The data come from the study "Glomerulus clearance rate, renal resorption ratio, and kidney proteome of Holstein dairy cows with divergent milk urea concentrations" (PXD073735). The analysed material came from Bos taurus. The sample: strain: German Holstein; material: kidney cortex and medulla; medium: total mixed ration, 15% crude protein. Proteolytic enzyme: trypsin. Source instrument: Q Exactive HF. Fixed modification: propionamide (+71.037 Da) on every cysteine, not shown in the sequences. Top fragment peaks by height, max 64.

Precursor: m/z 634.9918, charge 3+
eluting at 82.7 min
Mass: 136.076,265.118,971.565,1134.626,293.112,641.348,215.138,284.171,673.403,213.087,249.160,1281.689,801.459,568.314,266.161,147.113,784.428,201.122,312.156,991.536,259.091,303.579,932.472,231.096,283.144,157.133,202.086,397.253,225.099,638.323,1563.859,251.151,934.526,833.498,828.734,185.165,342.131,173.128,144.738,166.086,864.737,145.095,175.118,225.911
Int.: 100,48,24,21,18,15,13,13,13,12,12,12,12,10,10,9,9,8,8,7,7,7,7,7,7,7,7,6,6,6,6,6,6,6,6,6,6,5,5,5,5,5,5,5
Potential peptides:
* YEETVFYGLQYILHK [very strong]
PTMs: none
Theoretical neutral mass: 1901.9564 Da
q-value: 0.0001
Organism: Bos taurus
Annotated peaks: y1 +K = 147.11 | y2 +H = 284.17 | y3 +L = 397.25 | y5 +YI = 673.40 | y6 +Q = 801.46 | y8 +GL = 971.57 | y9 +Y = 1134.63 | y10 +F = 1281.69 | y10++ = 641.35 | b2 +YE = 293.11 | y2-H2O = 266.16 | y6-NH3 = 784.43 | a2 = 265.12 | internal-TV-CO = 173.13 | internal-TV = 201.12 | internal-ET-H2O = 213.09 | internal-ET = 231.10 | internal-LH = 251.15 | internal-EE = 259.09 | immonium Y = 136.08